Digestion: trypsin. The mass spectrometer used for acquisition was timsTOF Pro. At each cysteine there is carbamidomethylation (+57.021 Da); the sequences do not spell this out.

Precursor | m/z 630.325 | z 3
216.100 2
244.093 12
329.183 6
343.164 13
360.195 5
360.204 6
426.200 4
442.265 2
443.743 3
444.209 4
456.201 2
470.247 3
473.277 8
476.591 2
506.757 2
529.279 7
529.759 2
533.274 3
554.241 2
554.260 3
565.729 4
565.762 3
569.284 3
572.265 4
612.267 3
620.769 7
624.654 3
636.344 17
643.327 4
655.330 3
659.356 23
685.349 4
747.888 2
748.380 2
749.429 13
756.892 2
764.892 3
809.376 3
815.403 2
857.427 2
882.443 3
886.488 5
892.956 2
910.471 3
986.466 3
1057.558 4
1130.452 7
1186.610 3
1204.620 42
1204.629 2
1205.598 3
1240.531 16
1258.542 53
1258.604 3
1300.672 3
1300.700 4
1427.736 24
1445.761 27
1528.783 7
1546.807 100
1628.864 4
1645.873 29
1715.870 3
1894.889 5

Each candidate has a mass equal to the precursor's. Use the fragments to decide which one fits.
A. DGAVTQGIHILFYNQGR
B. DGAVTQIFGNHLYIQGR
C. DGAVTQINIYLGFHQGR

B
Number of matched b and y ions: 9 for A, 18 for B and 11 for C.

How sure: 99%
Ion assignments:
y3 360.195
y4 473.277
y5 636.344
y6 749.429
y7 886.488
y7^2+ 443.743
y9 1057.558
y9^2+ 529.279
y10 1204.620
y11^2+ 659.356
y12 1445.761
y13 1546.807
y14 1645.873
b3 244.093
b4 343.164
b5 444.209
b6 572.265
b7 685.349
y11-17 1300.672
y13-18 1528.783
y14-17 1628.864
b5-18 426.200
b6-18 554.260
b10-17 986.466
a3 216.100
precursor-17^3+ 624.654
int(VTQ) 329.183
int(VTQI) 442.265
int(FGNH) 456.201